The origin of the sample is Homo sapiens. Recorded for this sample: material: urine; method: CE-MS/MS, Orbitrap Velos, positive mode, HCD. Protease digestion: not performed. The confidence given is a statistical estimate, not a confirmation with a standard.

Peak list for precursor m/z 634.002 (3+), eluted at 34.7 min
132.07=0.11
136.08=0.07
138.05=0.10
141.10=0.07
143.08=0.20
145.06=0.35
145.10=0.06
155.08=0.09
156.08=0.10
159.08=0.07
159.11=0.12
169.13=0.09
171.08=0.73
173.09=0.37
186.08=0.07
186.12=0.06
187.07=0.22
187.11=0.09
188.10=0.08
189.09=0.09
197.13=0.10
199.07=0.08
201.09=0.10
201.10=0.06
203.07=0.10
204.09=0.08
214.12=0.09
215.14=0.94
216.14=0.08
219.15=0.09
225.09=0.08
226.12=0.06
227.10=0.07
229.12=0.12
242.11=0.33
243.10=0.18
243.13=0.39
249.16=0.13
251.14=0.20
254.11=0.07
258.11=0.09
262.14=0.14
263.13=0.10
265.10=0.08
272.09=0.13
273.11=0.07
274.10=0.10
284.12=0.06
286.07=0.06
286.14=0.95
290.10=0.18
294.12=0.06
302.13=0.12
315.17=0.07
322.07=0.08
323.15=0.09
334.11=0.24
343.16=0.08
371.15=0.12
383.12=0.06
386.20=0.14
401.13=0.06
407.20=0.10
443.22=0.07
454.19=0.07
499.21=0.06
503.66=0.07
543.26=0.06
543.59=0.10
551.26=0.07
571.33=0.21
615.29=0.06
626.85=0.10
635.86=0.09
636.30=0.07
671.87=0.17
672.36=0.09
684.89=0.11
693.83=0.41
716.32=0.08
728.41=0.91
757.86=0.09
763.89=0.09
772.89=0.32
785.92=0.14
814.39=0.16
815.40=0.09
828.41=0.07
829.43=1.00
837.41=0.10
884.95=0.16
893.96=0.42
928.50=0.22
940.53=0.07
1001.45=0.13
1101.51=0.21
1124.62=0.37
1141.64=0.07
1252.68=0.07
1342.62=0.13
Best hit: IESDSVQPVPRFRQEL
Estimated confidence: 90%
Could also be: none in contention
Modified residues: none
Matched intensity: 34%
Backbone bonds with an ion: 7 of 15
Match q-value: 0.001
Protein: Beta-Ala-His dipeptidase (CNDP1, Q96KN2)
Residues whose order the peaks leave open: V6-Q7, P8-E15
Assignments: y14++ = 829.43; a2 = 215.14; y12++ = 728.41; y15++ = 893.96; b2 = 243.13; y9-NH3 = 1124.62; y7-NH3 = 928.50; y9++ = 571.33; internal-SDS = 290.10; b15++ = 884.95; y13++ = 785.92; internal-SDS-H2O = 272.09; internal-DSV = 302.13; y11++ = 684.89; y10-NH3++ = 626.85; y10-NH3 = 1252.68; internal-SVQ = 315.17; y9 = 1141.64